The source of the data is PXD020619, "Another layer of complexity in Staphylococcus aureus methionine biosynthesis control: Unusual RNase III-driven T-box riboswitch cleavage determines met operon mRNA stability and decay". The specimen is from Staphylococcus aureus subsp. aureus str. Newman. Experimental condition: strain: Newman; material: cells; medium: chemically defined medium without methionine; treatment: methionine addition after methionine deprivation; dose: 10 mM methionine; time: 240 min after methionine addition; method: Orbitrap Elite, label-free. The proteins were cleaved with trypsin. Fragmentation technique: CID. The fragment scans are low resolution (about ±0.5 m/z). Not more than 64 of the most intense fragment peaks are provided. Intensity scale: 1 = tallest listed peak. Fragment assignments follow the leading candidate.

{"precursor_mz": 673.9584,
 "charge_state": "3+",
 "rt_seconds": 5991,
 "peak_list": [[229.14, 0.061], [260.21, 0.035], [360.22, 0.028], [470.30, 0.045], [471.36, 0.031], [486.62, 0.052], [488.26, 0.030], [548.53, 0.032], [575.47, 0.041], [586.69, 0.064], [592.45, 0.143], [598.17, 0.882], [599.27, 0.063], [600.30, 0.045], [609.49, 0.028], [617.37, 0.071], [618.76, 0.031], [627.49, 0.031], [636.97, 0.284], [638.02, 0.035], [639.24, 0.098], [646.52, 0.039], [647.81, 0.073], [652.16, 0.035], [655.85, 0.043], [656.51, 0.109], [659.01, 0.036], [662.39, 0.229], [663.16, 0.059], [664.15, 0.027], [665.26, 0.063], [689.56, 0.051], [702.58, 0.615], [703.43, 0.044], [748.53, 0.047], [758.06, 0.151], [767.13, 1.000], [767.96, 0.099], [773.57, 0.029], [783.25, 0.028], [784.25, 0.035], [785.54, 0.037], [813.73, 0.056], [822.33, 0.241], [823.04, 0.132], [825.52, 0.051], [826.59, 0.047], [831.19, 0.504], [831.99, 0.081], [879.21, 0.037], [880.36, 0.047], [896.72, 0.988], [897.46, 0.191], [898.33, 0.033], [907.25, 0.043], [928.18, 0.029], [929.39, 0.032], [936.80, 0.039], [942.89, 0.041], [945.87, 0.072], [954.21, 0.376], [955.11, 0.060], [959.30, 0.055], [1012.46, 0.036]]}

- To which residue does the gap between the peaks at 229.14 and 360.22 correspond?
  The difference is 131.08, which corresponds to methionine (M), residue mass 131.04.

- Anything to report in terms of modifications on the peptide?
  No modification to report.

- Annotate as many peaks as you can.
  575.47: y5, 662.39: y6, 825.52: y7, 636.97: y11++, 702.58: y12++, 767.13: y13++, 831.19: y14++, 896.72: y15++, 954.21: y16++, 229.14: b2, 360.22: b3, 488.26: b4, 617.37: b5, 758.06: y13-H2O++, 598.17: b10++ or y15+++, 822.33: y14-H2O++ or y14-NH3++

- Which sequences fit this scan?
  LDMQEMNADFYSFSGHK (99%)

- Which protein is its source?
  Probable cysteine desulfurase (csd, P63518), residues 213 to 229.

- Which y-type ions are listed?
  y5, y6, y7, y11, y12, y13, y14, y15 and y16.

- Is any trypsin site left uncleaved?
  No.